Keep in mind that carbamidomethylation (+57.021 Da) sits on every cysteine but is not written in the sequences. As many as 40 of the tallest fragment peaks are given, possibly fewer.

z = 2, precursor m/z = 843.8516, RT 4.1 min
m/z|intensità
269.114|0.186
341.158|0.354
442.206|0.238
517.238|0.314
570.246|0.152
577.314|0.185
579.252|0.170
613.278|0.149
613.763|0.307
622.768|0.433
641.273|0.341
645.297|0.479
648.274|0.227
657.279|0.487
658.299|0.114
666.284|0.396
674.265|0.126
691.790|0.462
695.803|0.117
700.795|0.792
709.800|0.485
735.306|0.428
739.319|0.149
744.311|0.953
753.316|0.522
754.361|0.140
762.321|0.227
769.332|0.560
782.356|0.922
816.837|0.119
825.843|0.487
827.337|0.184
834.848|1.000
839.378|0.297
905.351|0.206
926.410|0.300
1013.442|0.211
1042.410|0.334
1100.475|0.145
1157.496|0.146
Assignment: SSRGEQHGSSSGSSSSY, 0.99
Mods: none; Molecular formula: C64H99N23O31; Explained intensity: 69%; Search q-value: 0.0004; From protein: Hornerin (HRNR, Q86YZ3); Protein's organism: Homo sapiens; Neutral mass: 1685.689 Da; Specificity: one end was not made by the enzyme
Peak labels:
- 269.114: y2
- 517.238: b5
- 570.246: b12-H2O++
- 579.252: b12++
- 613.763: b13-H2O++
- 622.768: b13++
- 645.297: b6
- 657.279: b14-H2O++
- 666.284: b14++
- 674.265: y7
- 700.795: b15-H2O++
- 709.800: b15++
- 744.311: b16-H2O++
- 753.316: b16++
- 754.361: a7
- 782.356: b7
- 834.848: prec-H2O++
- 839.378: b8
- 905.351: y10
- 926.410: b9
- 1013.442: b10
- 1042.410: y11
- 1100.475: b11
- 1157.496: b12

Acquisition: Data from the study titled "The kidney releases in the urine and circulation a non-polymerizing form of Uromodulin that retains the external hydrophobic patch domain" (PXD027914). Sample organism: Homo sapiens. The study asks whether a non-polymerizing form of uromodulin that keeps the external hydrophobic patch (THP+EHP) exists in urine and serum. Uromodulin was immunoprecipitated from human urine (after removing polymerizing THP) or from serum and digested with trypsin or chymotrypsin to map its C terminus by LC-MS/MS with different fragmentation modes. Sample conditions: method: Orbitrap Fusion Lumos, chymotrypsin digest, EThcD. Enzyme: chymotrypsin. Precursor fragmentation: HCD.